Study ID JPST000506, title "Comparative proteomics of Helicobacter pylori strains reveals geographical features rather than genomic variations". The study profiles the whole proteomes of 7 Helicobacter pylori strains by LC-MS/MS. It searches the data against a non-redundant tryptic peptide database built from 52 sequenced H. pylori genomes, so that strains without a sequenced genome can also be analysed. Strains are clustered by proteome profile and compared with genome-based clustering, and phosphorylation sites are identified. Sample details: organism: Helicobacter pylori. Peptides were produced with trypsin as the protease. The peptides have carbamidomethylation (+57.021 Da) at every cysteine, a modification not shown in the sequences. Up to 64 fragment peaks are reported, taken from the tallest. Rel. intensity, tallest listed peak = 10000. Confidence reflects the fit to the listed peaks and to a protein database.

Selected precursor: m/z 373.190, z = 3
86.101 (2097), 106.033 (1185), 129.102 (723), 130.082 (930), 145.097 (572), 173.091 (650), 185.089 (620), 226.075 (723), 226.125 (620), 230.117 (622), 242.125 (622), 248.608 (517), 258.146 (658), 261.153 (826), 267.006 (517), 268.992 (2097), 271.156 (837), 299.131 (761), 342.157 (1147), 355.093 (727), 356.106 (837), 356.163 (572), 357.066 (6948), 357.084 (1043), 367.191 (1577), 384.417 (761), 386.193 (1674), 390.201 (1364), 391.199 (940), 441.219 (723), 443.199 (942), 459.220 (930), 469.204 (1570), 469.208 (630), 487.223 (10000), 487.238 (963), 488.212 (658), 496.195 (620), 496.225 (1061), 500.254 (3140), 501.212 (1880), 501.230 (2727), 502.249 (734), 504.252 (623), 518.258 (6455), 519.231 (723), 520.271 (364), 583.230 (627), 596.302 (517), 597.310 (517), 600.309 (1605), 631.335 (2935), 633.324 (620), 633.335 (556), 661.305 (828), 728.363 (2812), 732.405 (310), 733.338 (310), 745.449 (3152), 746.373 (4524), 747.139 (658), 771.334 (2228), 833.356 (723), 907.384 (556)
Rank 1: RNDTLQNEK (likely); alternatively RNDTIQNEK (long shot)
The sequence fits with Ile and with Leu.
Fragment annotation (top candidate):
487.22 b4
518.26 y4
500.25 y4-H2O
631.34 y5
728.36 b6
501.23 y4-NH3
600.31 b5
367.19 precursor-H2O^3
390.20 y3
271.16 b2
129.10 y1-H2O
258.15 y2-H2O
469.21 b4-H2O